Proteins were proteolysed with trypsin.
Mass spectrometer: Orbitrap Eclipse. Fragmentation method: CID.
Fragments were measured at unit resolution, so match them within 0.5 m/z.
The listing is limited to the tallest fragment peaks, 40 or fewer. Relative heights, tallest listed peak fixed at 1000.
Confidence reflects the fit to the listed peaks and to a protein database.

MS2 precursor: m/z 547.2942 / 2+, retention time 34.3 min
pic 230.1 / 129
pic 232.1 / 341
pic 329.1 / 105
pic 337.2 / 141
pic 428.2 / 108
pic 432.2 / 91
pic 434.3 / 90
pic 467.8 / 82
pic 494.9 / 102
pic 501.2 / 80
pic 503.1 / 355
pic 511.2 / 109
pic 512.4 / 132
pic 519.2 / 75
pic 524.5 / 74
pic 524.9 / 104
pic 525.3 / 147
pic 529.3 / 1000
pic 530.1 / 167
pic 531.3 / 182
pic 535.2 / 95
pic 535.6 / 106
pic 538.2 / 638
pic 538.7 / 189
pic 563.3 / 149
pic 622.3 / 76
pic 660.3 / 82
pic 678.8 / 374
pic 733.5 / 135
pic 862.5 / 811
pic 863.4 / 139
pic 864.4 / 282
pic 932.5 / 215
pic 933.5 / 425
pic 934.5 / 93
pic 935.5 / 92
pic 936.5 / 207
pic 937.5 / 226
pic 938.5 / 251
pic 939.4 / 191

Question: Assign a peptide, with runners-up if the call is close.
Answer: [TMTpro]-EEVAEGR, high

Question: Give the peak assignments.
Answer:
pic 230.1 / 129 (unknown)
pic 232.1 / 341 (y2)
pic 329.1 / 105 (unknown)
pic 337.2 / 141 (unknown)
pic 428.2 / 108 (unknown)
pic 432.2 / 91 (y4)
pic 434.3 / 90 (b1)
pic 467.8 / 82 (unknown)
pic 494.9 / 102 (unknown)
pic 501.2 / 80 (unknown)
pic 503.1 / 355 (unknown)
pic 511.2 / 109 (unknown)
pic 512.4 / 132 (unknown)
pic 519.2 / 75 (unknown)
pic 524.5 / 74 (unknown)
pic 524.9 / 104 (unknown)
pic 525.3 / 147 (unknown)
pic 529.3 / 1000 (unknown)
pic 530.1 / 167 (unknown)
pic 531.3 / 182 (y5)
pic 535.2 / 95 (a2)
pic 535.6 / 106 (unknown)
pic 538.2 / 638 (p-H2O++)
pic 538.7 / 189 (unknown)
pic 563.3 / 149 (b2)
pic 622.3 / 76 (unknown)
pic 660.3 / 82 (y6)
pic 678.8 / 374 (unknown)
pic 733.5 / 135 (b4)
pic 862.5 / 811 (b5)
pic 863.4 / 139 (b5 isotope)
pic 864.4 / 282 (unknown)
pic 932.5 / 215 (unknown)
pic 933.5 / 425 (unknown)
pic 934.5 / 93 (unknown)
pic 935.5 / 92 (unknown)
pic 936.5 / 207 (unknown)
pic 937.5 / 226 (unknown)
pic 938.5 / 251 (unknown)
pic 939.4 / 191 (unknown)

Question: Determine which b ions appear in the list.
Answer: b1, b2, b4 and b5.

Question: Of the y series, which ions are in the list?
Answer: y2, y4, y5 and y6.

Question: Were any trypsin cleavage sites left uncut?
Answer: Zero missed sites.